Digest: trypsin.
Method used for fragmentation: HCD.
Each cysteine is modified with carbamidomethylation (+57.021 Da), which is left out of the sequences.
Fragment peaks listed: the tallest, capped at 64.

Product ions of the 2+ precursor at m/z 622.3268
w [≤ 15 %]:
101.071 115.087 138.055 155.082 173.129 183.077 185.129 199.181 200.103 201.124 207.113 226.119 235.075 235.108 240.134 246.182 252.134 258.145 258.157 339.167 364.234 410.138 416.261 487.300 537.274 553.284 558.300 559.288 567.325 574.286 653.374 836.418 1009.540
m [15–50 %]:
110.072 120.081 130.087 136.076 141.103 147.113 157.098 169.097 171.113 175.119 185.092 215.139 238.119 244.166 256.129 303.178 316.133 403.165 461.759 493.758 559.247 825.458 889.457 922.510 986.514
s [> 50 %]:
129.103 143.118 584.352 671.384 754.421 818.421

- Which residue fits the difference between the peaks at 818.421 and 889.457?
  Observed difference: 71.036. Matching residue: alanine (A). Residue mass: 71.037.

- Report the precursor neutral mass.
  The neutral mass is 1242.639 Da, from (m/z − 1.00728) × 2.

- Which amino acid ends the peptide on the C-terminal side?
  It is arginine (R).

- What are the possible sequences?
  1. GLSPAM(ox)SPALQR (confidence 0.99)

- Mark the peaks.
  101.071 Imm-Q; 141.103 internal PA-28; 143.118 a2; 157.098 internal SP-28; 169.097 internal PA; 171.113 b2; 173.129 internal LS-28; 175.119 y1; 185.092 internal SP; 185.129 internal AL; 201.124 internal LS; 235.075 internal M(ox)S; 238.119 internal SPA-18; 240.134 b3-18; 256.129 internal SPA; 258.145 b3; 303.178 y2; 316.133 internal PAM(ox); 403.165 internal SPAM(ox); 416.261 y3; 461.759 y9-64^2; 487.300 y4; 493.758 y9^2; 537.274 y10^2; 567.325 y5-17; 584.352 y5; 653.374 y6-18; 671.384 y6; 754.421 y7-64; 818.421 y7; 825.458 y8-64; 889.457 y8; 922.510 y9-64; 986.514 y9; 1009.540 y10-64

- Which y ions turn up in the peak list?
  y1, y2, y3, y4, y5, y6, y7, y8, y9 and y10.